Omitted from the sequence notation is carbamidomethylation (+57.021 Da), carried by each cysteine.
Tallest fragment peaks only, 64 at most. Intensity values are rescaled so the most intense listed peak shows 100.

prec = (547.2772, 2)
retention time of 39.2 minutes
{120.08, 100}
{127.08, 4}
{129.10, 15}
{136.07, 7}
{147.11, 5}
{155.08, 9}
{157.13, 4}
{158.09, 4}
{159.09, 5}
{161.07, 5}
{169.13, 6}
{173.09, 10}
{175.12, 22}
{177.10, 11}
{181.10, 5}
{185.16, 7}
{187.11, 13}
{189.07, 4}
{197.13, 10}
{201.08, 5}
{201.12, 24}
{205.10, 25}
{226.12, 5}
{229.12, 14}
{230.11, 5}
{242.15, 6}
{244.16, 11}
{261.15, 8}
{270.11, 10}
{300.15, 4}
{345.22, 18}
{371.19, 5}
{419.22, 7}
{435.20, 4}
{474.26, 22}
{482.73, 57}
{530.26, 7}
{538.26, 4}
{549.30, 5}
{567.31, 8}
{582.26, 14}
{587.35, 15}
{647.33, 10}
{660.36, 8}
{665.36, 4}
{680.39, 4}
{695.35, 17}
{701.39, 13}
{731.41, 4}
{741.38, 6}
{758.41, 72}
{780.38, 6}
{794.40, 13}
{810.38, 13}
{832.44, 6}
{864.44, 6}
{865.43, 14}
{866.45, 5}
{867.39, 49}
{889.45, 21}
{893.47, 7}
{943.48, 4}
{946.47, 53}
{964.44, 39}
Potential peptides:
  FGMGNLEGLR - 99%
Formula: C47H76N14O14S; Calculated mass: 1092.5386 Da; Explained intensity: 45%; Backbone bonds with an ion: 8 of 9; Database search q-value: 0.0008
Matched peaks: 120.08 (imm(F)); 158.09 (y1-NH3); 161.07 (int(GM-CO)); 175.12 (y1); 177.10 (a2); 189.07 (int(GM)); 205.10 (b2); 300.15 (int(LEG)); 345.22 (y3); 371.19 (y7-NH3^2); 474.26 (y4); 538.26 (precursor-H2O^2); 587.35 (y5); 701.39 (y6); 741.38 (y7-NH3); 758.41 (y7); 889.45 (y8); 946.47 (y9)
Probably mixed in: MPGDLFMER [z=2] - 435.20 (y3); 582.26 (y4); 695.35 (y5); 810.38 (y6); 867.39 (y7); 964.44 (y8)

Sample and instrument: The digesting enzyme was trypsin. Peptides were fragmented with HCD and the spectra were recorded on Orbitrap Exploris 480.